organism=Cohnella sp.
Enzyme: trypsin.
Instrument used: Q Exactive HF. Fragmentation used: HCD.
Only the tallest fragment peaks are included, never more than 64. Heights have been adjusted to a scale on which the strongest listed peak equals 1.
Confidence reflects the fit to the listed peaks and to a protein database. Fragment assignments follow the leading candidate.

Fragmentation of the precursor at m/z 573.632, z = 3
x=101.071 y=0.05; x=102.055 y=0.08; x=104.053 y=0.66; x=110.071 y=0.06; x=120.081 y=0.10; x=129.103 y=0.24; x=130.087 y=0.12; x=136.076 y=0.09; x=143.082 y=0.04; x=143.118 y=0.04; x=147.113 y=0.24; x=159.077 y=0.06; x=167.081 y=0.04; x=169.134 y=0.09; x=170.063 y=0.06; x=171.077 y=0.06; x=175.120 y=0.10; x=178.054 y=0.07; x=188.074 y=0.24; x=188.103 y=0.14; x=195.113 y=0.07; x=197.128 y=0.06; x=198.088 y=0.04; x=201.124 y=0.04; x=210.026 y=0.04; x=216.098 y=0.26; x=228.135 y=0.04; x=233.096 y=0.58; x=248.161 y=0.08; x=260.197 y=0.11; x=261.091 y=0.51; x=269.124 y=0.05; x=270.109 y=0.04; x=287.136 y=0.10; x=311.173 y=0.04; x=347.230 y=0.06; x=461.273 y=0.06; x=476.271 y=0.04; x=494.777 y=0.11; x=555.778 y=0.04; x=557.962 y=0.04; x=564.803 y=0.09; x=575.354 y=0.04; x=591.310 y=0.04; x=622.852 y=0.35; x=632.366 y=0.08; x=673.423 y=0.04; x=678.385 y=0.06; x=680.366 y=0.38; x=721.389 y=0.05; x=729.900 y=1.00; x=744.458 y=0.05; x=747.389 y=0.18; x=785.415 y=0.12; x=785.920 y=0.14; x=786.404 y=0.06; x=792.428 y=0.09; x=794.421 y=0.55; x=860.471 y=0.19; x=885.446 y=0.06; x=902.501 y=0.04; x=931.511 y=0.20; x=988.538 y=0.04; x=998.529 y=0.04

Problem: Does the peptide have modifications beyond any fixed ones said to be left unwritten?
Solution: No modifications to list.

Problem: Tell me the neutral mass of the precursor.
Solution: 1717.874 Da, the result of (m/z minus 1.00728) times 3.

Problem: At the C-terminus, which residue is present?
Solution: The residue is lysine (K).

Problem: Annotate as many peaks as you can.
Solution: y1+ +K (147.113) | y2+ +I (260.197) | y3+ +S (347.230) | y4+ +N (461.273) | y6+ +VI (673.423) | y7+ +A (744.458) | y11++ (622.852) | y12++ +D (680.366) | y13++ +V (729.900) | y14++ +E (794.421) | b2+ +ME (261.091) | y1-H2O+ (129.103) | y1-NH3+ (130.087) | y13-NH3++ (721.389) | y14-H2O++ (785.415) | a2+ (233.096) | int SI (201.124) | int IN (228.135) | Q immonium (101.071) | E immonium (102.055) | M immonium (104.053) | y14-H2O++ isotope (785.920)

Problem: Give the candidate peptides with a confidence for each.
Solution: MEVDDRTQAVINSIK
Probability correct: 0.99
Could also be: nothing close

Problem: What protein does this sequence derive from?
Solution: LuxR family two component transcriptional regulator (DFP98_107118, A0A3D9KD00, Cohnella phaseoli), residues 220 to 234; it is shared, with other genes numbering 1.

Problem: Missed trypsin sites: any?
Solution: Yes, 1: after R6.

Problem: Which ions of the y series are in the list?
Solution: y1, y2, y3, y4, y6, y7, y11, y12, y13 and y14.

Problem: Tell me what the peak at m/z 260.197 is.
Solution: That's y2+ at m/z 260.197, in other words the last 2 residues (IK), charge 1+.